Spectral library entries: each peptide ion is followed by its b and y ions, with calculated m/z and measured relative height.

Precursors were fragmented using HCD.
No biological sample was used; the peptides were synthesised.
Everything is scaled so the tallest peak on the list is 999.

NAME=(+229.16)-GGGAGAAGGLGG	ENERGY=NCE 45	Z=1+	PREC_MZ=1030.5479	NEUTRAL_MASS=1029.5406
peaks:
- (246.145 10) [y_3]
- (287.192 320) [b_1]
- (344.213 290) [b_2]
- (401.235 599) [b_3]
- (472.272 639) [b_4]
- (529.293 999) [b_5]
- (600.330 360) [b_6]
- (671.367 120) [b_7]
- (728.389 130) [b_8]
- (785.410 40) [b_9]
$$$$

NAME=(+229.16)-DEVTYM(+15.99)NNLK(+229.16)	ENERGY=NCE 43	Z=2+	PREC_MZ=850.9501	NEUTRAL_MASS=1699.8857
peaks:
- (345.197 739) [b_1]
- (376.276 480) [y_1]
- (474.240 999) [b_2]
- (489.360 160) [y_2]
- (573.308 400) [b_3]
- (603.403 90) [y_3]
- (674.356 320) [b_4]
- (717.446 80) [y_4]
- (837.419 110) [b_5]
$$$$

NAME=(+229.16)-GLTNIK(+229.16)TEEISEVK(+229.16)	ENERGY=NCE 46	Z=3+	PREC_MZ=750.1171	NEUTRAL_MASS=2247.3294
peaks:
- (287.192 739) [b_1]
- (376.276 959) [y_1]
- (400.276 549) [b_2]
- (475.344 370) [y_2]
- (501.323 360) [b_3]
- (543.358 220) [b_6++]
- (593.882 80) [b_7++]
- (604.387 140) [y_3]
- (615.366 999) [b_4]
- (658.403 190) [b_8++]
- (691.419 360) [y_4]
- (722.924 310) [b_9++]
- (728.450 300) [b_5]
- (804.503 100) [y_5]
- (822.982 40) [b_11++]
- (933.545 40) [y_6]
- (1163.636 70) [y_8]
$$$$

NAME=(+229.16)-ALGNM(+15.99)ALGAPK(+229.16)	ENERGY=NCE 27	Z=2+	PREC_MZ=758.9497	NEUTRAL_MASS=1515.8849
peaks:
- (301.207 260) [b_1]
- (376.276 50) [y_1]
- (414.291 250) [b_2]
- (471.313 90) [b_3]
- (473.328 999) [y_2]
- (544.366 120) [y_3]
- (585.356 100) [b_4]
- (601.387 390) [y_4]
- (608.850 20) [y_10++]
- (714.471 170) [y_5]
- (732.391 80) [b_5]
- (785.508 120) [y_6]
- (803.428 100) [b_6]
- (916.512 120) [b_7]
- (932.544 40) [y_7]
- (973.534 70) [b_8]
- (1044.571 270) [b_9]
- (1103.608 60) [y_9]
- (1216.692 40) [y_10]
$$$$

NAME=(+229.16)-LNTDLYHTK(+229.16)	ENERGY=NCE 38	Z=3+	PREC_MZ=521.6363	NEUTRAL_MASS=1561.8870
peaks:
- (307.695 190) [y_3++]
- (343.254 70) [b_1]
- (376.276 320) [y_1]
- (389.226 30) [y_4++]
- (445.768 10) [y_5++]
- (457.297 80) [b_2]
- (477.323 759) [y_2]
- (543.793 20) [b_7++]
- (558.345 90) [b_3]
- (614.382 260) [y_3]
- (673.372 999) [b_4]
- (777.446 50) [y_4]
- (786.456 400) [b_5]
- (949.519 190) [b_6]
$$$$

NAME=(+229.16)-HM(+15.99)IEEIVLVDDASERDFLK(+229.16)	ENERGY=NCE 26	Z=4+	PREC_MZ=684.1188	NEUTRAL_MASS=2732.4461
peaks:
- (257.636 100) [b_2++]
- (314.178 90) [b_3++]
- (367.229 60) [b_1]
- (376.276 170) [y_1]
- (378.699 240) [b_4++]
- (443.221 999) [b_5++]
- (454.282 30) [y_5++]
- (489.360 50) [y_2]
- (499.763 500) [b_6++]
- (514.265 80) [b_2]
- (549.297 180) [b_7++]
- (562.319 60) [y_7++]
- (597.838 280) [y_8++]
- (605.839 20) [b_8++]
- (627.349 80) [b_3]
- (636.428 50) [y_3]
- (655.351 290) [y_9++]
- (712.865 629) [y_10++]
- (751.455 30) [y_4]
- (756.391 80) [b_4]
- (762.399 819) [y_11++]
- (818.941 869) [y_12++]
- (868.475 490) [y_13++]
- (885.434 320) [b_5]
- (925.017 90) [y_14++]
- (989.538 90) [y_15++]
- (998.518 170) [b_6]
- (1049.520 20) [b_16++]
- (1054.060 30) [y_16++]
- (1097.586 90) [b_7]
- (1210.670 40) [b_8]
$$$$

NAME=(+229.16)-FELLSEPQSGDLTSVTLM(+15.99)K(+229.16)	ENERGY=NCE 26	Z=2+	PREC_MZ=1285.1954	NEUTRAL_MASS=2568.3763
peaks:
- (376.276 140) [y_1]
- (377.239 60) [b_1]
- (506.281 170) [b_2]
- (523.311 110) [y_2]
- (619.365 220) [b_3]
- (636.395 80) [y_3]
- (732.449 460) [b_4]
- (737.443 180) [y_4]
- (811.437 50) [y_13++]
- (819.481 190) [b_5]
- (836.511 30) [y_5]
- (923.543 80) [y_6]
- (948.524 999) [b_6]
- (1024.591 40) [y_7]
- (1137.675 120) [y_8]
- (1173.635 70) [b_8]
- (1252.702 40) [y_9]
- (1260.667 30) [b_9]
- (1309.724 40) [y_10]
- (1396.755 20) [y_11]
- (1432.716 70) [b_11]
- (1621.867 190) [y_13]
- (1750.909 30) [y_14]
$$$$